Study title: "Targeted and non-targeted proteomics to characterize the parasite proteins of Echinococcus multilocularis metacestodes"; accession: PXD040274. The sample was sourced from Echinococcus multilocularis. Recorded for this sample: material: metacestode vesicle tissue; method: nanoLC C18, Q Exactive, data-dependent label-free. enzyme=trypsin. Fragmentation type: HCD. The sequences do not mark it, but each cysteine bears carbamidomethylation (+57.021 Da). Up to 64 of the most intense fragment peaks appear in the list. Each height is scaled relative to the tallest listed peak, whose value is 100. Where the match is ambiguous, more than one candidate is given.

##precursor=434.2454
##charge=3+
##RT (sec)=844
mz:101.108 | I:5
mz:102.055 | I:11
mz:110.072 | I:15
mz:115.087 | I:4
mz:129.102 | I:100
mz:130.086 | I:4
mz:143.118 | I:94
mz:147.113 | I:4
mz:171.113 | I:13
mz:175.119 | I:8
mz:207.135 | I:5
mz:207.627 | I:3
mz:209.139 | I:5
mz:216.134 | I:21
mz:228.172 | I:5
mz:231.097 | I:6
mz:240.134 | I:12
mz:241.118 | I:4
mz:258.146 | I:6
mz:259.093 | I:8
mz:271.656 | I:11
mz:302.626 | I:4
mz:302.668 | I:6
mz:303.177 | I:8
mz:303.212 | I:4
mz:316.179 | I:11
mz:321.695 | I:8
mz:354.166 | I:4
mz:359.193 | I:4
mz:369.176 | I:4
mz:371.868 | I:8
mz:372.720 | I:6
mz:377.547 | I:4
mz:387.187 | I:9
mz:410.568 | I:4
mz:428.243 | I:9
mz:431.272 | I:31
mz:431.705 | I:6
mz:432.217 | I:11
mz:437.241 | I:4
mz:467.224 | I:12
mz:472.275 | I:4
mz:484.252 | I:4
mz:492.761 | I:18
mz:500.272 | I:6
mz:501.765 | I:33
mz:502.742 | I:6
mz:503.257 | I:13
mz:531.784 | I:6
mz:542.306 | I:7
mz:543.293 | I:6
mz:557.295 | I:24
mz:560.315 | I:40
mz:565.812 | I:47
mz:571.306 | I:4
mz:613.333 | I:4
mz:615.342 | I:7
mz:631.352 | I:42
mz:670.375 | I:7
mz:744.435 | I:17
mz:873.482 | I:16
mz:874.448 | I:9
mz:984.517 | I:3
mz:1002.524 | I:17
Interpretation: AVKEELAEQRK
Posterior probability: 99%
Also possible: none close
Calculated mass: 1299.7147 Da
Backbone bonds with an ion: 10 of 10
From protein: phosphoenolpyruvate carboxykinase (GTP) (I3NX80)
Peak annotations: 101.108 immonium K | 102.055 immonium E | 129.102 y1-H2O | 130.086 y1-NH3 | 143.118 a2 | 147.113 y1 | 171.113 b2 | 207.627 y3-NH3^2+ | 228.172 internal-VK | 231.097 internal-EE-CO | 240.134 internal-KE-H2O | 258.146 internal-KE | 259.093 internal-EE | 271.656 y4-H2O^2+ | 303.212 y2 | 316.179 y5^2+ | 369.176 internal-KEE-H2O | 372.720 y6^2+ | 387.187 internal-KEE | 410.568 y10^3+ | 428.243 b4 | 431.272 y3 | 437.241 y7^2+ | 492.761 y8-H2O^2+ | 500.272 internal-KEEL | 501.765 y8^2+ | 542.306 y4-H2O | 543.293 y4-NH3 | 557.295 b5 | 560.315 y4 | 565.812 y9^2+ | 613.333 y5-H2O | 615.342 y10^2+ | 631.352 y5 | 670.375 b6 | 744.435 y6 | 873.482 y7 | 984.517 y8-H2O | 1002.524 y8